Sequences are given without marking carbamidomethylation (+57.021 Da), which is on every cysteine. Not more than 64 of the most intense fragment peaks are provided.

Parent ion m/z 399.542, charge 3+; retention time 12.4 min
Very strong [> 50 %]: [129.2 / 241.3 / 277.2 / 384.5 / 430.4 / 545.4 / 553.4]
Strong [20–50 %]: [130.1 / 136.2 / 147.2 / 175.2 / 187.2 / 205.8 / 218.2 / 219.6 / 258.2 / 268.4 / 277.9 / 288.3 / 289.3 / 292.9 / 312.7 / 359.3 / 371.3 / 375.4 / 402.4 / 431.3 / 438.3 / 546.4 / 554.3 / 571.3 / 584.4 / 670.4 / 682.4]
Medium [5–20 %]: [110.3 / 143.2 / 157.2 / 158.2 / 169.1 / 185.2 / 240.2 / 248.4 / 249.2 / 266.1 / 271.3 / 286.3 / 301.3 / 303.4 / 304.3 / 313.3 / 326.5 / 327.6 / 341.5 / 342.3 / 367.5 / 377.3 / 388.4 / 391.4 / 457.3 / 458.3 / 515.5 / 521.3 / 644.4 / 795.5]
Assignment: GSRHDVDAALR
Confidence in the match: 99%
Next best: none
Mods: none | Molecular formula: C48H81N19O17 | Theoretical neutral mass: 1195.6058 Da | Matched intensity: 41% | Bond coverage: 8 of 10 | Protein match: Uncharacterized protein (A0A913YK56) | Organism: Exaiptasia diaphana | Order taken from the database: G1-R3
Peak assignments: imm H 110.3; y(1)-H2O 157.2; y(1) 175.2; b(5)-H2O^2 268.4; y(2)-NH3 271.3; b(5)^2 277.2; y(2) 288.3; b(3) 301.3; y(3)-NH3 342.3; y(3) 359.3; b(7)-H2O^2 375.4; b(7)^2 384.5; y(4) 430.4; y(4) 13C 431.3; b(4) 438.3; y(5) 545.4; y(5) 13C 546.4; b(5) 553.4; b(5) 13C 554.3; y(6) 644.4

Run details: Organism(s): Exaiptasia diaphana. The proteins had been digested by trypsin. Fragmentation was carried out by HCD, with Orbitrap Fusion Lumos as the instrument. Fragment tolerance: 0.5 m/z.